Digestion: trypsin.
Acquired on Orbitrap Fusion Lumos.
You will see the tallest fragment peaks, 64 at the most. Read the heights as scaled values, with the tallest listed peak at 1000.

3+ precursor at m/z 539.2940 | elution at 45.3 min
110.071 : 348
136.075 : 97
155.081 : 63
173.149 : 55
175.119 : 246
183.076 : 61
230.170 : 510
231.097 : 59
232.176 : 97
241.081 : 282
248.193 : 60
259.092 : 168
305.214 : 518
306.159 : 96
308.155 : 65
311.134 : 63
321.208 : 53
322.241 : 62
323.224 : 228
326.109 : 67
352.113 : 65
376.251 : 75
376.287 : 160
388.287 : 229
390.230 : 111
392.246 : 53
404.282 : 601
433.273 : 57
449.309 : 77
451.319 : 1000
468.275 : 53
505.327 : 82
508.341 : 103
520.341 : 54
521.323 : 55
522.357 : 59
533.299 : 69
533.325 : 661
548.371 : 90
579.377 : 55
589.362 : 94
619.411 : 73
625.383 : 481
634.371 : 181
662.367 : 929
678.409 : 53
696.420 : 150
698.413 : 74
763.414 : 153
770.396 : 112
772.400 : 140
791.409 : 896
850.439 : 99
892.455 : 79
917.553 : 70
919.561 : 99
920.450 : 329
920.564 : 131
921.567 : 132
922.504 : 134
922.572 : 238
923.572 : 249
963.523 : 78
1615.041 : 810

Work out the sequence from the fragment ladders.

Neutral precursor mass: 1614.860 Da, from m/z 539.2940 at charge 3+.

From a start of water plus a proton (19.018), the y ions read from the C-terminal end:
y1 451.319: +432.301 = K(+304.21)
y3 625.383: +174.064 = perhaps S + S
y4 696.420: +71.037 = A
Delta mass, final y ion to intact peptide (MH+): 919.45 = residues left unassigned

The b series goes from the N-terminus, and its starting value is a proton (1.007):
b1 404.282: +403.275 = V with the terminal +304.21
b2 533.325: +129.043 = E
b3 662.367: +129.042 = E
b4 791.409: +129.042 = E
b5 920.450: +129.041 = E

Combined: [TMTpro]-VEEEEA[174.064 Da]K[TMTpro]. These steps give only the mass of each gap.

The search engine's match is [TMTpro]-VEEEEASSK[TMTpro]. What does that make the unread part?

Gap 174.064 -> SS (174.064)
The peptide's calculated mass is 1614.860 Da.

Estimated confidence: 0.99
Ion assignments: internal EE-CO 231.097; internal EE-H2O 241.081; internal EE 259.092; cleaved tag 305.214; a_1 376.287; b_1 404.282; y_1 451.319; a_2 505.327; y_2-H2O 520.341; y_2-NH3 521.323; b_2 533.325; y_3 625.383; a_3 634.371; b_3 662.367; y_4-H2O 678.409; y_4 696.420; a_4 763.414; b_4 791.409; a_5 892.455; b_5 920.450